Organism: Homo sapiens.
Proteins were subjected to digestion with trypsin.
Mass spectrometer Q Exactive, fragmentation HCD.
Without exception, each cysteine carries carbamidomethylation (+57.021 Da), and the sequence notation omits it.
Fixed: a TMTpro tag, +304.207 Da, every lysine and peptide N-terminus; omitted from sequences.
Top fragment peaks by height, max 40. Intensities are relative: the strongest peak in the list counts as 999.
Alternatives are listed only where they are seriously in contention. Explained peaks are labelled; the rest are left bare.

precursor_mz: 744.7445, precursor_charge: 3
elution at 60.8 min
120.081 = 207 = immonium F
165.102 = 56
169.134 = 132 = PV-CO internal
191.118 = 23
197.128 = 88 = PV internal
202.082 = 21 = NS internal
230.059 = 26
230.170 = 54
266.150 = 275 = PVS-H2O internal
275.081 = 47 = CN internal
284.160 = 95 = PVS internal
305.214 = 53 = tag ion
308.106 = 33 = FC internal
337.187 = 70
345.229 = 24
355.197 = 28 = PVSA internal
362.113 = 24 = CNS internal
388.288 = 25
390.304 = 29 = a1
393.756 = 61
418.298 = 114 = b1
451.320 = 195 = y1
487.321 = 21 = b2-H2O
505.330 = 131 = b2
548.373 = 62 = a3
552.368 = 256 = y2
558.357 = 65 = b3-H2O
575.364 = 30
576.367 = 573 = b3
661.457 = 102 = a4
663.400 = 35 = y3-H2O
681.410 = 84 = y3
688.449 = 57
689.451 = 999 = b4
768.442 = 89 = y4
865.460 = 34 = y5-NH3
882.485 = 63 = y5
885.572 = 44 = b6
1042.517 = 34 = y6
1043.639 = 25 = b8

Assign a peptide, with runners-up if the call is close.
LSAIPVSAFCNSETK, 99%